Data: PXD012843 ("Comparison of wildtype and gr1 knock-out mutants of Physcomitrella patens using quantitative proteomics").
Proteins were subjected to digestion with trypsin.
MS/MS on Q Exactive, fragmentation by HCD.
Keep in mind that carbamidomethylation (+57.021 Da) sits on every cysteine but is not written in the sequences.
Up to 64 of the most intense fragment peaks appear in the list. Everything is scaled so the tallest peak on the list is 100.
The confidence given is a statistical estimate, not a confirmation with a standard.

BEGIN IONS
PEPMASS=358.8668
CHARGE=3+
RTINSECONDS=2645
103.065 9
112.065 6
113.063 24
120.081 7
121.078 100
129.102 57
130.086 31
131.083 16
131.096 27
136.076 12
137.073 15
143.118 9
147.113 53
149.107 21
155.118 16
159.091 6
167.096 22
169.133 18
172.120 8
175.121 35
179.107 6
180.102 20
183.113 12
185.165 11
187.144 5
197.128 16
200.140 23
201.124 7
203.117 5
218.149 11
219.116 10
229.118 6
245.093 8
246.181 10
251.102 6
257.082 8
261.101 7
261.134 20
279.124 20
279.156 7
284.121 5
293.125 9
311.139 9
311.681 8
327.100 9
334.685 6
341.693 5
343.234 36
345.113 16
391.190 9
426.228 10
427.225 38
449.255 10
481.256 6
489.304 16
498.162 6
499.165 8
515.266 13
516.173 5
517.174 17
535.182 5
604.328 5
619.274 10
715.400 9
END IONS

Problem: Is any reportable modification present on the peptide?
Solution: Yes. Modification entry: oxidation on M2.

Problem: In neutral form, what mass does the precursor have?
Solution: Computed: 1073.579 Da. Method: (m/z − 1.00728) × 3.

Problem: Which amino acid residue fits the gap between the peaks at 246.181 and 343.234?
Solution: With a residue mass of 97.053, proline (P) matches the gap of 97.053.

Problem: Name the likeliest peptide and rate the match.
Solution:
1. IM[+15.9949]VEKDPVK (prob. 95%)

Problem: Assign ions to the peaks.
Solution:
129.102  y(1)-H2O
130.086  y(1)-NH3
147.113  y(1)
172.120  y(3)++
197.128  b(2)-CH4SO
246.181  y(2)
343.234  y(3)
449.255  y(8)-CH4SO++
481.256  y(8)++
715.400  y(6)